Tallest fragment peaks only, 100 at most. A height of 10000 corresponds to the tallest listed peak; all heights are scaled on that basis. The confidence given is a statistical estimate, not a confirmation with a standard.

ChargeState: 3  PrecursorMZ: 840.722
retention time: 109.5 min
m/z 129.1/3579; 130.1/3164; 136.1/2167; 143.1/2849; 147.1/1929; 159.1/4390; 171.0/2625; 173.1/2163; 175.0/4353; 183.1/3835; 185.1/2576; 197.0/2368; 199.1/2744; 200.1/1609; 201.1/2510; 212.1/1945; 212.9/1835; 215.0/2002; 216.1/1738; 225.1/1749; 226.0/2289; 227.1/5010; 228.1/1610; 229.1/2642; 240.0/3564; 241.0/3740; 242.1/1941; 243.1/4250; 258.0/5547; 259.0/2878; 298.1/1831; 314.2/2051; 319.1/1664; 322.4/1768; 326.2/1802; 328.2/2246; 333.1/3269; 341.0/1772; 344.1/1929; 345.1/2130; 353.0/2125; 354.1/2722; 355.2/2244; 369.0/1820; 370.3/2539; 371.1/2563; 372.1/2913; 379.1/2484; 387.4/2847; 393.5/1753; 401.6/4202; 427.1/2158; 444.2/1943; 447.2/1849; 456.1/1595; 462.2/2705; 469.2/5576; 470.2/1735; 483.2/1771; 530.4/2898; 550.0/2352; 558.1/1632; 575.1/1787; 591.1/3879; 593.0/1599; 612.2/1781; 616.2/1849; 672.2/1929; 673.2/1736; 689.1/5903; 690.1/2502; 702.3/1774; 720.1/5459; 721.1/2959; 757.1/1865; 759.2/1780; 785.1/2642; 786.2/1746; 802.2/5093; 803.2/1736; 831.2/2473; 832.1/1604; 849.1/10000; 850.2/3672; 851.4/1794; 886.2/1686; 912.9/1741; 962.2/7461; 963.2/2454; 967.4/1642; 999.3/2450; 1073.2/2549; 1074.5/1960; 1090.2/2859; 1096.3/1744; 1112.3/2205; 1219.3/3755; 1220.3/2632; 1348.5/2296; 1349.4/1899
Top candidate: (carb)-KM(ox)QQNIQELEEQLEEEESAR
Confidence: weak, 60%
Next best: K(carb)M(ox)QQNIQELEEQLEEEESAR - very weak, 25%
These differ only in where the modification sits.
From protein: Myosin-9 (MYH9, P35579) | Measured neutral mass: 2519.144 Da
Ion assignments under the best match: y7 = 849.1 | y8 = 962.2 | b5 = 689.1 | y6 = 720.1 | b6 = 802.2 | y1 = 175.0 | b6²⁺ = 401.6 | y5 = 591.1 | y10 = 1219.3 | y7 iso1 = 850.2 | y3 = 333.1 | y6 iso1 = 721.1 | b8²⁺ = 530.4 | y9 = 1090.2 | y4 = 462.2 | y10 iso1 = 1220.3 | b5 iso1 = 690.1 | y7-H2O = 831.2 | y8 iso1 = 963.2 | y11 = 1348.5 | b5²⁺ = 345.1 | y11 iso1 = 1349.4 | b3 = 447.2 | b4 = 575.1 | b6 iso1 = 803.2 | b2 = 319.1 | b4-NH3 = 558.1 | y7-H2O iso1 = 832.1

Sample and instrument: Sampled organism(s): Homo sapiens. Recorded for this sample: run type: fraction series; material: subcutaneous adipose tissue; fraction: gel slice 1. Enzyme: trypsin. Acquisition was done on Orbitrap Fusion Lumos. Fragment m/z values are accurate only to about 0.5.